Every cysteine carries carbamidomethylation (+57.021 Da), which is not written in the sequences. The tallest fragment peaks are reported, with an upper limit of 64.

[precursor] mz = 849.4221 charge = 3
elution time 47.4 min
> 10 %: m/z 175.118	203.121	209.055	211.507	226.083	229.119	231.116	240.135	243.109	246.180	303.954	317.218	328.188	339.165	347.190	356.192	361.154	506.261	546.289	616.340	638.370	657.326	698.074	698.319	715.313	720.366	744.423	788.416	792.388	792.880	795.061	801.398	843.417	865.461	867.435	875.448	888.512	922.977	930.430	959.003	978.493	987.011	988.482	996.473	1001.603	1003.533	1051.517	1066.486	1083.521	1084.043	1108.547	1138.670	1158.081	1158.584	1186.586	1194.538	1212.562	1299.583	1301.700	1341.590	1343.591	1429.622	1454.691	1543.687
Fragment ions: 175.12 y1, 638.37 y6, 888.51 y8, 1001.60 y9, 1138.67 y10, 1301.70 y11, 744.42 y13 2+, 865.46 y16 2+, 922.98 y17 2+, 987.01 y19 2+, 1051.52 y20 2+, 1158.58 y22 2+, 231.12 b2, 1158.08 b22 2+, 1186.59 b23 2+, 978.49 y19-NH3 2+, 203.12 a2, 843.42 prec-H2O 3+, 243.11 int. GGQ
Candidates:
- MVVN[+0.9840]EGADGGQSVYHIHLHVLGGR (confidence 0.50)
- MVVNEGADGGQSVYHIHLHVLGGR picked at isotope +1 (confidence 0.40)
Either deamidation, or the instrument picked a heavier isotope.
Protein match: Adenosine 5'-monophosphoramidase HINT1 (Hint1, P70349) | Location: 96-119 | Species: Mus musculus | Neutral mass: 2545.244 Da

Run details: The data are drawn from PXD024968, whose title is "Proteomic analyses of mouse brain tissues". The specimen is from Mus musculus. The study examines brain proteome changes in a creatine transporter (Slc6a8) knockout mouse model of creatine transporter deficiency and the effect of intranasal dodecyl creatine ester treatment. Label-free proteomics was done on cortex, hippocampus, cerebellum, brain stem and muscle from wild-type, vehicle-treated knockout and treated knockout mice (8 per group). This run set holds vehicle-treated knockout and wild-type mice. Proteins were digested with trypsin. Note that the data were acquired on Q Exactive HF with HCD fragmentation.